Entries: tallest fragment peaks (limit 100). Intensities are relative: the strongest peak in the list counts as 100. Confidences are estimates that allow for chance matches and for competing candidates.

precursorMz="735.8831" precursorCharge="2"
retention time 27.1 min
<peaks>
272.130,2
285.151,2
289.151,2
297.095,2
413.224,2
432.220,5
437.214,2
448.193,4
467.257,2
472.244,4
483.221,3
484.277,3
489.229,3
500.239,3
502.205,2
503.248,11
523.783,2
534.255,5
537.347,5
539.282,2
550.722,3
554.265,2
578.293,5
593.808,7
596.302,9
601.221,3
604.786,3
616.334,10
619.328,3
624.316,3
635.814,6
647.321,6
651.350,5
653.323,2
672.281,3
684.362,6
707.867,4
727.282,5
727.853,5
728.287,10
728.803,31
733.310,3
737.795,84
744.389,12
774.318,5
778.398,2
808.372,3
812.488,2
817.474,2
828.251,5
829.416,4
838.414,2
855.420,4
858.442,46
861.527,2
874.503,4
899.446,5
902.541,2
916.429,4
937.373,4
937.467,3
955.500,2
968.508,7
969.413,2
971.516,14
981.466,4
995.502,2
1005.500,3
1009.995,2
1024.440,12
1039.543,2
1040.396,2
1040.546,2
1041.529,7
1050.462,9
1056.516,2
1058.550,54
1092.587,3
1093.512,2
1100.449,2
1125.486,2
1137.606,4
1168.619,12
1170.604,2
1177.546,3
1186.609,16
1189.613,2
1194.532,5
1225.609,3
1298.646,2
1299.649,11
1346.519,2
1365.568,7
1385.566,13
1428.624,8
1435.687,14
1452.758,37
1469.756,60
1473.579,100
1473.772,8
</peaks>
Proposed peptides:
  GNLQSLNQLAADAR (confident)
Modifications: none | Formula: C60H103N21O22 | Error: -4.8 ppm | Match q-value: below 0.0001 | Taxon: Periconia digitata
Assignments:
- y(4), 432.220
- y(5), 503.248
- y(6), 616.334
- y(7), 744.389
- y(8), 858.442
- y(9), 971.516
- y(10), 1058.550
- y(11), 1186.609
- y(11)²⁺, 593.808
- b(3), 285.151
- b(5), 500.239
- b(8), 855.420
- b(9), 968.508
- b(10), 1039.543
- b(12), 1225.609
- y(10)-H2O, 1040.546
- y(10)-NH3, 1041.529
- b(5)-NH3, 483.221
- b(6)-NH3, 596.302
- b(8)-NH3, 838.414
- b(11)-H2O, 1092.587
- a(5), 472.244

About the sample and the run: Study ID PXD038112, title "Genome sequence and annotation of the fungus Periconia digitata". organism=Periconia digitata. Cleaved with trypsin. Instrument for these spectra: timsTOF Pro.